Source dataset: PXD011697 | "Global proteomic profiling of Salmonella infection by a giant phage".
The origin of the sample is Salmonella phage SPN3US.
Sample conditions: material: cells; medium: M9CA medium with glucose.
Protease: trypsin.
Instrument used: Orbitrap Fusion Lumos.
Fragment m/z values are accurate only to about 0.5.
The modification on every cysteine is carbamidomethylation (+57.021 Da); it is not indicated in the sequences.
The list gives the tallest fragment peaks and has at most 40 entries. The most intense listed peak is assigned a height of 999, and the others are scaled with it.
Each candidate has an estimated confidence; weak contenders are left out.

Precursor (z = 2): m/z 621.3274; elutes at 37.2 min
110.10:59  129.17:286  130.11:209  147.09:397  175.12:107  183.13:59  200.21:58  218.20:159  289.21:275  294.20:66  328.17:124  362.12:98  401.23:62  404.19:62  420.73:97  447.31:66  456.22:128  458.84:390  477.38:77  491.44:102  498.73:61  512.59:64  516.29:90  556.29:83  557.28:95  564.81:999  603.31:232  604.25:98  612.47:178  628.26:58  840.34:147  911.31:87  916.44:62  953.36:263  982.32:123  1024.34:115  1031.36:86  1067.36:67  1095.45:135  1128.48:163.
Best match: IPDDRLQDAAK
Match confidence: 80%
Other possibilities: IPDDRIQDAAK (confidence 15%)
The sequence fits with Ile and with Leu.
Fragment matches (top candidate): 147.09 y1+; 218.20 y2+; 289.21 y3+; 404.19 y4+; 401.23 y7++; 916.44 y8+; 458.84 y8++; 1031.36 y9+; 516.29 y9++; 1128.48 y10+; 564.81 y10++; 953.36 b8+; 477.38 b8++; 1024.34 b9+; 512.59 b9++; 1095.45 b10+; 129.17 y1-H2O+; 200.21 y2-H2O+; 628.26 y6-NH3+; 183.13 a2+; 1067.36 a10+; 612.47 precursor-H2O++